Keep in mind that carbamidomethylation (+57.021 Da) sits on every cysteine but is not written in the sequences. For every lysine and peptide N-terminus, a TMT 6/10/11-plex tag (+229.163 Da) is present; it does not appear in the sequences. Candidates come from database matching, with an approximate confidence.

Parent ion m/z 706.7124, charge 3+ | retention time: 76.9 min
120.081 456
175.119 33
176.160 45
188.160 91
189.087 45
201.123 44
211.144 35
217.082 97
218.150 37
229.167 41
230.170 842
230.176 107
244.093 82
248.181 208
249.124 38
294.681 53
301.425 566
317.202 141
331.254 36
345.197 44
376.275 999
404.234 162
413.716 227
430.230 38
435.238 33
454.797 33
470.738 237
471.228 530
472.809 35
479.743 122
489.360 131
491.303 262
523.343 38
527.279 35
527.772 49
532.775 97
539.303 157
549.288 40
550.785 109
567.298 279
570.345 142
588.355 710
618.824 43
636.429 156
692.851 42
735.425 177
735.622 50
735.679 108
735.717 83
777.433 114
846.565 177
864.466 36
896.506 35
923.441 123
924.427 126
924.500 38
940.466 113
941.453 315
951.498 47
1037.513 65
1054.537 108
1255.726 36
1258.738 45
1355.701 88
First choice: DRIN(-nh3)DDLISEFPDK (70%)
Observed mass: 2117.115 Da
Fragment ions:
- 120.08: immonium F
- 189.09: int SE-CO
- 201.12: int IS
- 217.08: int SE
- 230.17: cleaved tag
- 294.68: y3 2+
- 317.20: a1
- 345.20: b1
- 376.28: y1
- 413.72: b5 2+
- 471.23: b6 2+
- 491.30: y2
- 527.77: b7 2+
- 570.35: y3-H2O
- 588.36: y3
- 618.82: b9-H2O 2+
- 735.43: y4
- 864.47: y5
- 923.44: b6-H2O
- 924.43: b6-NH3
- 941.45: b6
- 951.50: y6
- 1037.51: b7-NH3
- 1054.54: b7

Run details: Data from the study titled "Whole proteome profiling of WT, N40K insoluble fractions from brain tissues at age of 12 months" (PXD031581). Sample organism: Mus musculus. Sample details: run type: fraction series; material: hippocampus; time: 12 months of age; extract: RIPA-insoluble fraction (8 M urea, 2% SDS); tmt mix: wild type and N40K transgenic; fraction: 30. The protein sample was treated with trypsin for digestion. Instrument: Q Exactive HF (fragmentation by HCD).